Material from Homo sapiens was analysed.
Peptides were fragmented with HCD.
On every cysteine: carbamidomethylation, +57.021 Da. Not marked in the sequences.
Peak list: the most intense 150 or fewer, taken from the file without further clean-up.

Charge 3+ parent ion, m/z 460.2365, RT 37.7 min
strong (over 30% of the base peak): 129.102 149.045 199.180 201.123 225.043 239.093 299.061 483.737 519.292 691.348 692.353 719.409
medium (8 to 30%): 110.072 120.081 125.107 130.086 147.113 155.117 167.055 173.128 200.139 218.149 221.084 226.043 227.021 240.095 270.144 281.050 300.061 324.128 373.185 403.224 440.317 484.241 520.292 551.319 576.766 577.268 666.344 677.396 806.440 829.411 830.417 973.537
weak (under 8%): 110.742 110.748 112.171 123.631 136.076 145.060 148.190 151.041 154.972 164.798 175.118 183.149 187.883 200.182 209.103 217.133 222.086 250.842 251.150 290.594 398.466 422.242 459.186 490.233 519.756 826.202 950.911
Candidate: LLN(deam)AHYDGYLAK
How sure: confident, 99%
Mods: deamidation on N3; Calculated monoisotopic mass: 1377.6929 Da; Error: -3.8 ppm; Matched intensity: 33%; Cleavages seen: 7 of 11; Source protein: Peptidyl-prolyl cis-trans isomerase FKBP7 (FKBP7, Q9Y680); Residues: 55-66; Measured neutral mass: 1377.688 Da
Peak labels: y1 (147.113), y2 (218.149), y5 (551.319), y6 (666.344), y7 (829.411), y8^2+ (483.737), y10^2+ (576.766), y1-18 (129.102), y1-17 (130.086), y2-18 (200.139), y2-17 (201.123), a2 (199.180), N(deam)AH internal (324.128), imm. H (110.072), imm. Y (136.076), a2 isotope (200.182), y8^2+ isotope (484.241), y10^2+ isotope (577.268), y7 isotope (830.417)